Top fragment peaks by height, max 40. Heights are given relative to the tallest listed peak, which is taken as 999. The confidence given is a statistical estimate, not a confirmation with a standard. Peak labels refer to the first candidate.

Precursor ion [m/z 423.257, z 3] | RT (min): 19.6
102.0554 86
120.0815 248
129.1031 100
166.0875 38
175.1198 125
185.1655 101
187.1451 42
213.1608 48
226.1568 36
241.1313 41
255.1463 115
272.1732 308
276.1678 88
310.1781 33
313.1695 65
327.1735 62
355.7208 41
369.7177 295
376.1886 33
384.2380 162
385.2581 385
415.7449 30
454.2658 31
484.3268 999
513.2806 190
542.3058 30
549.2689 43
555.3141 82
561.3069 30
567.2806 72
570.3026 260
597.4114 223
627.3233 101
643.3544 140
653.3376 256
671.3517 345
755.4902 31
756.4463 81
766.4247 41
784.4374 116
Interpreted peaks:
484.3268 y4+
385.2581 y3+
671.3517 b7+
272.1732 y2+
570.3026 b6+
653.3376 b7-H2O+
597.4114 y5+
513.2806 b5+
384.2380 b4+
643.3544 a7+
175.1198 y1+
784.4374 b8+
255.1463 y2-NH3+
185.1655 internal IV-CO
102.0554 E immonium
327.1735 b7-H2O++
213.1608 internal IV
766.4247 b8-H2O+
542.3058 a6+
Best candidate: RGVAEGTIVIPR (prob. 0.99)
Monoisotopic mass: 1266.7408 Da | Matched intensity: 72% | Cleavages seen: 8 of 11 | From protein: Phosphomethylpyrimidine synthase (SAMN02745219_03344, A0A1M6M6L5) | Position in protein: 33-44 | Precursor neutral mass: 1266.749 Da | Order not shown by the fragments: R1-A4

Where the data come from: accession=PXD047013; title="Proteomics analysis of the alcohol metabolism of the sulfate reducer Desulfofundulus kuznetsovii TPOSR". The sample derives from Desulfofundulus sp. TPOSR. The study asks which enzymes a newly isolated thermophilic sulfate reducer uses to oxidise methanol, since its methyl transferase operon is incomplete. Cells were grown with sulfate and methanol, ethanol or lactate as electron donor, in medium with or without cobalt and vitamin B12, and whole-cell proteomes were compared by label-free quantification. Sample details: strain: TPOSR (DSM 110707); genome: GCF_011393055.1; material: cells; treatment: methanol (20 mM) as electron donor; time: mid-exponential phase. Digestion protease: trypsin. Acquired on Orbitrap Exploris 480 with HCD.